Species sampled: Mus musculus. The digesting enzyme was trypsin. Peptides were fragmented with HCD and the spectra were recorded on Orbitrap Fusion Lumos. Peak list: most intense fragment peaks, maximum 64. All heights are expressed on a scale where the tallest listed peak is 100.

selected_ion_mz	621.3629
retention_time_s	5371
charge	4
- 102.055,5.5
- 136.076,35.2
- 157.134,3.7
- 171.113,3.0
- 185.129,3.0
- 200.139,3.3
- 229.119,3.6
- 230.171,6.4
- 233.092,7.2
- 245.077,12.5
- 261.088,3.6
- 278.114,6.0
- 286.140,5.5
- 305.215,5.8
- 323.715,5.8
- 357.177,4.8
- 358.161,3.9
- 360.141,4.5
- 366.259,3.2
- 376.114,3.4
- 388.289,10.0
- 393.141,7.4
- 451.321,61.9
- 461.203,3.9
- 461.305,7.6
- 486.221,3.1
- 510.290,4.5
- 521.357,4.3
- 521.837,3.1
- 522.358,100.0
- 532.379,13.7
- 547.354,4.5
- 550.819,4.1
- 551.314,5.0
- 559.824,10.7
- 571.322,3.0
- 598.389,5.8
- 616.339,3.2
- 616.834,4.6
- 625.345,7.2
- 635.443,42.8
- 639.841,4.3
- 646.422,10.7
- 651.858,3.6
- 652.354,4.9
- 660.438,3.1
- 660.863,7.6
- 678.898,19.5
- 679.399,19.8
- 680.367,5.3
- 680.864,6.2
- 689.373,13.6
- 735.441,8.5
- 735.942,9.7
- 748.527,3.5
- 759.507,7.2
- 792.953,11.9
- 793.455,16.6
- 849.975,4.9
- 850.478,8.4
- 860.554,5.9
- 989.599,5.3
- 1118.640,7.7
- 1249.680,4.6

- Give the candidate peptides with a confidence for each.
  1. VK(+304.21)NLTEEMAGLDEIIAK(+304.21) | highly likely

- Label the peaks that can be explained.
  451.321,y1
522.358,y2
635.443,y3
748.527,y4
532.379,b2
646.422,b3
323.715,b3^2
759.507,b4
860.554,b5
989.599,b6
1118.640,b7
559.824,b7^2
1249.680,b8
625.345,b8^2
660.863,b9^2
689.373,b10^2
550.819,b7-H2O^2
551.314,b7-NH3^2
616.339,b8-H2O^2
616.834,b8-NH3^2
651.858,b9-H2O^2
652.354,b9-NH3^2
680.367,b10-H2O^2
680.864,b10-NH3^2
157.134,int(IA-CO)
171.113,int(GL)
185.129,int(IA)
229.119,int(LD)
245.077,int(DE)
286.140,int(GLD)
357.177,int(AGLD)
358.161,int(LDE)
360.141,int(TEE)
547.354,int(K(+304.21)N)
660.438,int(K(+304.21)NL)
102.055,immonium E
305.215,tag ion

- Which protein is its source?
  Myosin-6 (Myh6, Q02566), residues 977 to 993.

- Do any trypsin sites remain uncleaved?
  The count is 1, after K2.

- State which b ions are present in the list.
  b2, b3, b4, b5, b6, b7, b8, b9 and b10.